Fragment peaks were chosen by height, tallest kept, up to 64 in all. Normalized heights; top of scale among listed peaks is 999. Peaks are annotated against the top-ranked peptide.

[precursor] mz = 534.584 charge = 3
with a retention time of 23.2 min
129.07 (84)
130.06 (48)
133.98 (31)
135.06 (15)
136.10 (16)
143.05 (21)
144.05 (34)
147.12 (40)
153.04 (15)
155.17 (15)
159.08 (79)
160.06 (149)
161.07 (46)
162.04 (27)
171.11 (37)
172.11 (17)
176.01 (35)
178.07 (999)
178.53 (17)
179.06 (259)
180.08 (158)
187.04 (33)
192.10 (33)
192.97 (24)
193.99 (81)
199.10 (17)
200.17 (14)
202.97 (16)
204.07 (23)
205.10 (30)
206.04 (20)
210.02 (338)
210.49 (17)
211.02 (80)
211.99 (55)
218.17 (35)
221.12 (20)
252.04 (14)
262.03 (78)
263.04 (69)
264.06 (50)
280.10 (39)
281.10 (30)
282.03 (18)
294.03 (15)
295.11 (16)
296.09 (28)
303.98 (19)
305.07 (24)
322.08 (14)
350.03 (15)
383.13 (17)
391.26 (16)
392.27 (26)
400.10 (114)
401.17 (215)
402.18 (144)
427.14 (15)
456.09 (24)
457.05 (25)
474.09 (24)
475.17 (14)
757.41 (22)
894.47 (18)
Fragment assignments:
y1	147.12
y2	218.17
y6	757.41
y1-H2O	129.07
Suggested sequence: KSVDDYHEC[Carbamidomethyl]HLAK (90%)
PTMs: carbamidomethylation on C9
Calculated mass: 1600.7304 Da
Neutral mass: 1600.730 Da
Order not shown by the fragments: K1-H7, E8-L11

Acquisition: The proteins were cleaved with trypsin. Which fragmentation method? HCD. The fragment scans are low resolution (about ±0.5 m/z).